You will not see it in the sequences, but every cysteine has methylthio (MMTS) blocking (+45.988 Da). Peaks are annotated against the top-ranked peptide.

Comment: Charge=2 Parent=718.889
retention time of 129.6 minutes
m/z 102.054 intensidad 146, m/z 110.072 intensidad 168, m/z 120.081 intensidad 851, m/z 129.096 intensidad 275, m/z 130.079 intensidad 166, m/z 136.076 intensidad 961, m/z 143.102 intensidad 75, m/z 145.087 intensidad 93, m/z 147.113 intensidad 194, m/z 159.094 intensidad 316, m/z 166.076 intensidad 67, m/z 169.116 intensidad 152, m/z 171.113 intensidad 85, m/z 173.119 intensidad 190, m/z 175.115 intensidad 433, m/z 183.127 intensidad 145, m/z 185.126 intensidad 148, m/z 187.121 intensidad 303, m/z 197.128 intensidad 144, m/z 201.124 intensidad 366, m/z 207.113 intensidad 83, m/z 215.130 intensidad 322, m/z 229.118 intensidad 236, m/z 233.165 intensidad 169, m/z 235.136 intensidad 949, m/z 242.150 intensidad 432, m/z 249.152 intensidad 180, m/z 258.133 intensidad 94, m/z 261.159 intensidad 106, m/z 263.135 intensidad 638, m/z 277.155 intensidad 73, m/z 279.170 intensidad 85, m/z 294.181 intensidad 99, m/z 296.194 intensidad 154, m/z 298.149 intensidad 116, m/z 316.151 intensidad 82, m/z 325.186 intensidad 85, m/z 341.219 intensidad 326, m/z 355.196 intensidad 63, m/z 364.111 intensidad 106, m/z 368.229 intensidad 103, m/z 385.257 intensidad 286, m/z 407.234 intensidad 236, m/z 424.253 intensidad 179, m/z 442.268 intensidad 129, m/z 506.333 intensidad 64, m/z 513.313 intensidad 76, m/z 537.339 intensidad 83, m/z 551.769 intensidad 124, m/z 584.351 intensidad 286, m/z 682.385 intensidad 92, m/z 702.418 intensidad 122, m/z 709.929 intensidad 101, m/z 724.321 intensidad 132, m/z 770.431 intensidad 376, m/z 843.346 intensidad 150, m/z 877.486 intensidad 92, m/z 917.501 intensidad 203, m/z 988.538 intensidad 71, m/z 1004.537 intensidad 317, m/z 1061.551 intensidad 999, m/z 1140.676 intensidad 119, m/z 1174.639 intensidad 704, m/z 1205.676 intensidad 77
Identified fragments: 385.257 y3 +PLR, 513.313 y4 +Q, 584.351 y5 +A, 770.431 y6 +W, 917.501 y7 +F, 1004.537 y8 +S, 1061.551 y9 +G, 1174.639 y10 +I, 263.135 b2 +VY, 368.229 y3-NH3, 171.113 internal IG, 277.155 internal YI, 120.081 immonium F, 136.076 immonium Y, 159.094 immonium W
Candidate peptides:
1. VYIGSFWAQPLR (confident)
Elemental formula: C70H101N17O16
Calculated monoisotopic mass: 1435.7612 Da
Bonds covered: 8 of 11
Protein match: EH domain containing 4 (EHD4, F1NV47)
Neutral mass: 1435.763 Da

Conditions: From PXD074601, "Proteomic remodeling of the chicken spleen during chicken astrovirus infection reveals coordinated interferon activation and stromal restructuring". The specimen is from Gallus gallus. Sample conditions: strain: specific-pathogen-free White Leghorn; material: spleen; time: 4 days post-infection. Protease for the digest: trypsin. The instrument was Q Exactive.